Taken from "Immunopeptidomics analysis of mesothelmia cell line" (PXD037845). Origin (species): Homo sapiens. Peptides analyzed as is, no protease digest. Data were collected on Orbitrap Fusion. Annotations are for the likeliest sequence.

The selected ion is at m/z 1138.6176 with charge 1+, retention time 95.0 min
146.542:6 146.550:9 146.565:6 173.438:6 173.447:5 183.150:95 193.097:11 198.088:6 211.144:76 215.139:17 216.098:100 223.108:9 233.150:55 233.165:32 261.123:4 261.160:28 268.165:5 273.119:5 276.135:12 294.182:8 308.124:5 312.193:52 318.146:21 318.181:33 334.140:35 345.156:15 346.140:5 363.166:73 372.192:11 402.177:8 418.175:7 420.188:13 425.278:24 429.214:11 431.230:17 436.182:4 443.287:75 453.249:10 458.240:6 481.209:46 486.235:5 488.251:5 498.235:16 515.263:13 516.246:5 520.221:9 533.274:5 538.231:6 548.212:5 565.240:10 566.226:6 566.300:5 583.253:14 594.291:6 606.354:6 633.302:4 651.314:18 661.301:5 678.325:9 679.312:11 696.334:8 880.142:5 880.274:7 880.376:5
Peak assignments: 216.098 (b2), 443.287 (y4), 363.166 (b3), 233.150 (y2), 312.193 (int. PIT), 318.181 (int. FIG), 425.278 (y4-H2O), 318.146 (int. GYP), 431.230 (int. IGYP), 215.139 (y2-H2O), 515.263 (b5-H2O), 679.312 (b6-NH3), 678.325 (b6-H2O), 294.182 (int. PIT-H2O), 696.334 (b6), 606.354 (y5), 516.246 (b5-NH3), 533.274 (b5)
Peptide candidates:
* SQFIGYPITL (0.50)
* SQFLGYPITL (0.50)
The I/L forms fit the peaks equally well.
Observed mass: 1137.610 Da